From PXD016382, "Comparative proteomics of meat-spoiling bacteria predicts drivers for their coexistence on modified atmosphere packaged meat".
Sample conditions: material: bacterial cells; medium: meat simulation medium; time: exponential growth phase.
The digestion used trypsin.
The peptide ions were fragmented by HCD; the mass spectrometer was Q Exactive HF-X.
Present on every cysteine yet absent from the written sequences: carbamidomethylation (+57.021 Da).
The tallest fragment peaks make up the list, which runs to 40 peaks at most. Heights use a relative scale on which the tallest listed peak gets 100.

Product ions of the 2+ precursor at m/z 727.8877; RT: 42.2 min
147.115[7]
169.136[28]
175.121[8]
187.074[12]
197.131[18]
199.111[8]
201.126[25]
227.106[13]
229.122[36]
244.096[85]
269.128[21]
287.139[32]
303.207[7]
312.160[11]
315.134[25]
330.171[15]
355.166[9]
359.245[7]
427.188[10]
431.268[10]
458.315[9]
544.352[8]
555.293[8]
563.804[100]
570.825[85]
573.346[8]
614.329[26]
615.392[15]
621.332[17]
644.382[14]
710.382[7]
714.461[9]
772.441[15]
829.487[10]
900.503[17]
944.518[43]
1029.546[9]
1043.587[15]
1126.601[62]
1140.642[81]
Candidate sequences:
1) AN[Deamidated]GAPVDDVAIQGVK (0.98)
Modified residues: deamidation on N2 | Formula: C62H103N17O23 | Mass error: +13.4 ppm | Intensity explained: 54% | Backbone bonds with an ion: 12 of 14 | Measured neutral mass: 1453.761 Da | Order not fixed by the main ion series: A1-N2, G13-V14
Assigned peaks: 147.12 = y1 +K; 303.21 = y3 +GV; 431.27 = y4 +Q; 544.35 = y5 +I; 615.39 = y6 +A; 714.46 = y7 +V; 829.49 = y8 +D; 944.52 = y9 +D; 1043.59 = y10 +V; 1140.64 = y11 +P; 570.83 = y11^2; 187.07 = b2 +AN[Deamidated]; 244.10 = b3 +G; 315.13 = b4 +A; 287.14 = a4; 169.14 = int(PV-CO); 197.13 = int(PV); 312.16 = int(PVD); 427.19 = int(PVDD)